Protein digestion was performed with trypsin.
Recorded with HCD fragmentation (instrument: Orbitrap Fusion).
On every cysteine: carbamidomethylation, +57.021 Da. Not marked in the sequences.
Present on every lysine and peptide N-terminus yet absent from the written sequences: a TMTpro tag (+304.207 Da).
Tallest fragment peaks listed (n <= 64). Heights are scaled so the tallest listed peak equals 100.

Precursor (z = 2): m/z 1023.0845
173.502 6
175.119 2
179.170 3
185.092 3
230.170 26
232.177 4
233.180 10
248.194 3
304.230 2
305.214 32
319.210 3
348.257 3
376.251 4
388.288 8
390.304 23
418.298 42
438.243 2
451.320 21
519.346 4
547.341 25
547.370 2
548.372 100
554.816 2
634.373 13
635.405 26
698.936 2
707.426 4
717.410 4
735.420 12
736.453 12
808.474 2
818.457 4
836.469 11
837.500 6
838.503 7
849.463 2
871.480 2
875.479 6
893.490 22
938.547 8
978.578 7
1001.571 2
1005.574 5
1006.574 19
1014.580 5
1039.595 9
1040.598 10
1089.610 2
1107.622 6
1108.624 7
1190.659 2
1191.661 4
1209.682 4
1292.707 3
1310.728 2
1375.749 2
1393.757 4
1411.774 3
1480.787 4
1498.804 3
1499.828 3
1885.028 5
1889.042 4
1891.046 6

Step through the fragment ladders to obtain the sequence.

The 2+ precursor at m/z 1023.0845 corresponds to a neutral mass of 2044.154 Da.

y ladder, read from the C-terminal end, beginning with water plus a proton (19.018):
y1 451.320: +432.302 = K(+304.21)
y2 548.372: +97.052 = P
y3 635.405: +87.033 = S
y4 736.453: +101.048 = T
y5 837.500: +101.047 = T
y6 938.547: +101.047 = T
y7 1039.595: +101.048 = T
Remaining mass between the last y ion and MH+: 1005.57 = a stretch that the mass alone does not identify

b series, read from the N-terminus, starting from a proton (1.007):
b1 418.298: +417.291 = L/I with the terminal +304.21
b2 547.341: +129.043 = E
b3 634.373: +87.032 = S
b4 735.420: +101.047 = T
b5 836.469: +101.049 = T
b6 893.490: +57.021 = G
b7 1006.574: +113.084 = L/I
b8 1107.622: +101.048 = T

Peptide match IESTTGITTTTSPK; calc. mass 2044.155 Da. Caveat: nothing in these steps tells L from I.

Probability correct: 0.99
Explained peaks: y(2) 548.372 | b(1) 418.298 | tag ion 305.214 | y(3) 635.405 | b(2) 547.341 | a(1) 390.304 | b(6) 893.490 | y(1) 451.320 | b(7) 1006.574 | b(3) 634.373 | y(4) 736.453 | b(4) 735.420 | b(5) 836.469 | y(7) iso1 1040.598 | y(7) 1039.595 | y(6) 938.547 | a(7) 978.578 | b(8) iso1 1108.624 | y(5) 837.500 | b(8) 1107.622 | b(6)-H2O 875.479 | precursor-NH3^2 1014.580 | b(4)-H2O 717.410 | a(4) 707.426 | b(5)-H2O 818.457 | a(2) 519.346 | internal-SP 185.092 | a(5) 808.474 | b(8)-H2O 1089.610 | b(9)-H2O 1190.659